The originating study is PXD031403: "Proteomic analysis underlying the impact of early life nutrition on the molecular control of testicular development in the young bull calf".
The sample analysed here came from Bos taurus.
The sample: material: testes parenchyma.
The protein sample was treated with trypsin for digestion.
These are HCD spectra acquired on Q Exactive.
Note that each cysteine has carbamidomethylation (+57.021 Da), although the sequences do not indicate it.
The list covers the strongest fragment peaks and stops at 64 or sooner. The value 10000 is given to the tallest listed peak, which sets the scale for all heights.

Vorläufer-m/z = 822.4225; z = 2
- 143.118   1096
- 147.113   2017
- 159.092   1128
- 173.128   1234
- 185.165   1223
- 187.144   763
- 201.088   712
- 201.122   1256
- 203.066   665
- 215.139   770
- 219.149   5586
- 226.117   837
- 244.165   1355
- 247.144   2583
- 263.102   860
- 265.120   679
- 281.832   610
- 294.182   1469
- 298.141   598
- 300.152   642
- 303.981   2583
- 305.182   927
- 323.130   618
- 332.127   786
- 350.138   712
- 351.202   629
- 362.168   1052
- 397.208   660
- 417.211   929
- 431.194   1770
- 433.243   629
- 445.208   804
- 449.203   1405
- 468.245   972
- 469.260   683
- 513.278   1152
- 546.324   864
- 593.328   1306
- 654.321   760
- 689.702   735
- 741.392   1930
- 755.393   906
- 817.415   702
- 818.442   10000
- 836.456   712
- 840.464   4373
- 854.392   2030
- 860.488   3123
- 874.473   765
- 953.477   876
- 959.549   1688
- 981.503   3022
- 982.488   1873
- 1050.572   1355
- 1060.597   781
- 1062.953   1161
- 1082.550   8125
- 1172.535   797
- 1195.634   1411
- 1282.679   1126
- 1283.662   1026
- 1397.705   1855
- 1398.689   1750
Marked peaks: y1 (147.113) | int(SI-28) (173.128) | int(IT-28) (187.144) | int(SI) (201.122) | int(DS) (203.066) | int(IT) (215.139) | a2 (219.149) | int(PQ) (226.117) | b2 (247.144) | int(FD) (263.102) | int(TY) (265.120) | y2 (294.182) | y3 (351.202) | b3 (362.168) | b4-18 (431.194) | b4 (449.203) | int(PQLE) (468.245) | y5 (593.328) | y7 (818.442) | y8 (981.503) | y9 (1082.550) | y10 (1195.634) | y11 (1282.679) | y12 (1397.705)
Call: VFDSITYPQLEGFK (secure)
Elemental formula: C78H114N16O23
Theoretical neutral mass: 1642.8243 Da
Mass error: +3.8 ppm
Backbone bonds with an ion: 10 of 13
Protein: WDFY family member 4 (WDFY4, F1MG90)
Position in protein: 359-372
Order not fixed by the main ion series: V1-F2, P8-Q9, L10-E11